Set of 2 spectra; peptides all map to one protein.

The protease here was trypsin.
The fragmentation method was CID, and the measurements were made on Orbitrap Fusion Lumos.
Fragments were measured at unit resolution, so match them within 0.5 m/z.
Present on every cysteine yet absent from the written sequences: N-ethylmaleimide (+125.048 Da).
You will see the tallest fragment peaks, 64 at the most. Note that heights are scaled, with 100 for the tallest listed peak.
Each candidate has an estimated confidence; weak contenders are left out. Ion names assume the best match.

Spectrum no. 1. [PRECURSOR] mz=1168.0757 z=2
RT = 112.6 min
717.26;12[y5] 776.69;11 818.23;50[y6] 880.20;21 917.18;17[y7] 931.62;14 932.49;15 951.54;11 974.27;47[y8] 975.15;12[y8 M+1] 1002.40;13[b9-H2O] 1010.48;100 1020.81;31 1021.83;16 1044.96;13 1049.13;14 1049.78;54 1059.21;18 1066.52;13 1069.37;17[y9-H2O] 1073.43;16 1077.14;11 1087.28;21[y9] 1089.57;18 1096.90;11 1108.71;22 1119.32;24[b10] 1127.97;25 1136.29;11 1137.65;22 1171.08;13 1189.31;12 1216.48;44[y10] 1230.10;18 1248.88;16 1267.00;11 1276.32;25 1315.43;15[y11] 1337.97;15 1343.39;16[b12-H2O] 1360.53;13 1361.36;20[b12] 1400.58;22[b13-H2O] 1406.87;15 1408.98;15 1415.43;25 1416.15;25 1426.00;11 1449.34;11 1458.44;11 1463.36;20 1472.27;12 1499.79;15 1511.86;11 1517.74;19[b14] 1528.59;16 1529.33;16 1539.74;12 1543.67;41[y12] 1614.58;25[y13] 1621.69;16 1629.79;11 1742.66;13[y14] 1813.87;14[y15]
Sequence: SLSAYAQACVELGVTLENWR
How sure: very strong

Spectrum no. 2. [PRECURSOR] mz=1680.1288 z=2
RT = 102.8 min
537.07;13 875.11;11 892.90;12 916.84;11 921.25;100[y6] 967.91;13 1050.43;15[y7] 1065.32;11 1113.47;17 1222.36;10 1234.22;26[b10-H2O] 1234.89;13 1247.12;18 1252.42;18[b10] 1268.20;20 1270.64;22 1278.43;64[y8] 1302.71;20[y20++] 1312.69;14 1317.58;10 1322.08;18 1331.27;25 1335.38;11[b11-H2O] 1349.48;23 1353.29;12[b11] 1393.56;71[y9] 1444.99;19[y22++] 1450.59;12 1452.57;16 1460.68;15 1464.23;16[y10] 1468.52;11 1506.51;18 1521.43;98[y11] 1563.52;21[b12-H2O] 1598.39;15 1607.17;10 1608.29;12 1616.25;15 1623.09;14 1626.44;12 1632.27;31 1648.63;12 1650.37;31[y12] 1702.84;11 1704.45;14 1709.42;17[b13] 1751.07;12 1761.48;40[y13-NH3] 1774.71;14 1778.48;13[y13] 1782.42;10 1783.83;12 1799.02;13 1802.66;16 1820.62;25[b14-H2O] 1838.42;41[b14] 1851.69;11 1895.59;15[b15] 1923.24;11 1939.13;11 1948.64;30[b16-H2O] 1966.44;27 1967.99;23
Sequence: LCECGPDGQVTCQEGADCEPYEECR
How sure: very strong

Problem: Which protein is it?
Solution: Mucin-2 (Fcgbp, E9Q9C6).